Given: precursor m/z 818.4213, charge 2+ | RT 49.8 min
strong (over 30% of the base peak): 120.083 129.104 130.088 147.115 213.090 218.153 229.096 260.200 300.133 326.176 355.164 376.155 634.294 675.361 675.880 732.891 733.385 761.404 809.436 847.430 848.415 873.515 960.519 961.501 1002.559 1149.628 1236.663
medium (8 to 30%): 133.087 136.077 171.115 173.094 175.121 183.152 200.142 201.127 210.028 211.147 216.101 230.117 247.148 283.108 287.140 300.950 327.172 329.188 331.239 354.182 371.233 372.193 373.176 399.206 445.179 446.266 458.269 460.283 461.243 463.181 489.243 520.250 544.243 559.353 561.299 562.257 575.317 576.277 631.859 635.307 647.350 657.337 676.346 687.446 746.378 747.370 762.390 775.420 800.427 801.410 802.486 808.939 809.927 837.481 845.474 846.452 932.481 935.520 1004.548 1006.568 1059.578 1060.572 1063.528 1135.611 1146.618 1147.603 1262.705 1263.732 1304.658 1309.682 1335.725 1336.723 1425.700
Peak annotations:
  147.115 y1 +K
  260.200 y2 +I
  446.266 y4 +AD
  561.299 y5 +N[Deamidated]
  747.370 y7 +AD
  848.415 y8 +T
  961.501 y9 +I
  1060.572 y10 +V
  1147.603 y11 +S
  1425.700 y13 +DY
  211.147 b2 +LP
  326.176 b3 +D
  489.243 b4 +Y
  576.277 b5 +S
  960.519 b9
  129.104 y1-18
  130.088 y1-17
  657.337 b6-18
  183.152 a2
  136.077 imm(Y)
Rank 1: LPDYSVITADN[Deamidated]ADIK, probability 98%
Precursor error: +14.7 ppm
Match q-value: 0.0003
Measured neutral mass: 1634.828 Da
Residues whose order the peaks leave open: L1-P2, A12-D13

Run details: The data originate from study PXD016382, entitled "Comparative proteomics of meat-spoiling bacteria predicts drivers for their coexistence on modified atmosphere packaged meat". Sample conditions: material: bacterial cells; medium: meat simulation medium; time: exponential growth phase. Proteins were subjected to digestion with trypsin. Instrument: Q Exactive HF-X; fragmentation: HCD.